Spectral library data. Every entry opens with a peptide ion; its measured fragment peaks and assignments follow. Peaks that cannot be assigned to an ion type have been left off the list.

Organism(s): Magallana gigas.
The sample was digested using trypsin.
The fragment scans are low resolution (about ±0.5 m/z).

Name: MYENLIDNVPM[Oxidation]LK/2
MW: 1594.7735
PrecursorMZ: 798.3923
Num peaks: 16
504.35 100 y4
505.31 10 y4 isotope
651.46 20 b5 or y11++
717.44 11 y6
747.44 10 b6-NH3
764.49 16 b6
789.66 28 parent-H2O++
832.56 46 y7
945.56 40 y8
946.54 12 y8 isotope
993.39 11 b8
1058.54 11 y9
1075.51 36 b9-NH3
1076.53 10 b9-NH3 isotope
1092.53 69 b9
1093.55 20 b9 isotope
Reliability: confident, 99%

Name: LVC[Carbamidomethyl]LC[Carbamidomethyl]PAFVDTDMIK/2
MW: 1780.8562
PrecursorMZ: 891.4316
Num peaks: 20
373.25 12 b3 or y3-H2O
486.26 6 b4
618.33 5 a5
646.36 18 b5
648.97 7 y11++
722.34 10 y6
785.56 39 y13++
814.44 5 b7
821.30 14 y7
961.55 4 b8
968.48 10 y8
969.49 4 y8 isotope
1039.55 5 y9
1060.54 5 b9
1136.56 100 y10
1137.54 40 y10 isotope
1296.59 37 y11
1297.58 15 y11 isotope
1409.68 11 y12
1410.66 7 y12 isotope
Reliability: confident, 99%

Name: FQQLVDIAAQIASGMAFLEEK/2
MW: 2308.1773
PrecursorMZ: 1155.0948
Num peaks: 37
518.24 19 y4
665.32 25 y5
736.47 34 y6
844.43 21 b7
867.43 13 y7
915.43 20 b8
924.41 50 y8
925.34 17 y8 isotope
986.56 22 b9
1011.40 68 y9
1012.41 32 y9 isotope
1082.45 100 y10
1083.55 41 y10 isotope
1114.53 23 b10
1115.53 17 b10 isotope
1195.51 45 y11
1196.54 24 y11 isotope
1227.60 45 b11
1228.68 24 b11 isotope
1298.64 32 b12
1299.71 21 b12 isotope
1323.66 27 y12
1324.64 18 y12 isotope
1385.62 16 b13
1386.78 14 b13 isotope
1394.63 58 y13
1395.70 31 y13 isotope
1465.64 55 y14
1466.63 40 y14 isotope
1573.74 16 b15
1574.84 14 b15 isotope
1644.87 21 b16
1645.86 14 b16 isotope
1693.88 28 y16
1694.88 18 y16 isotope
1791.91 15 b17
1792.87 12 y17
Reliability: confident, 99%

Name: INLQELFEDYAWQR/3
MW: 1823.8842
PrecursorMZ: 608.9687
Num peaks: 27
303.27 16 y2
475.34 9 y7-H2O++
484.35 15 y7++
489.29 100 y3
490.25 16 y3 isotope
494.55 10 b8++
542.97 10 b9-H2O++
548.94 17 y8-H2O++
551.95 12 b9++
557.87 36 y8++
560.26 65 y4
561.26 13 y4 isotope
598.43 20 b5
633.50 38 b10++
668.99 68 b11++
679.09 9 y10++
694.50 10 b6-NH3
711.39 48 b6
712.44 13 b6 isotope
723.39 24 y5
724.34 12 y5 isotope
761.84 13 b12++
838.43 21 y6
858.47 29 b7
987.62 10 b8
1102.50 37 b9
1103.47 13 b9 isotope
Reliability: confident, 99%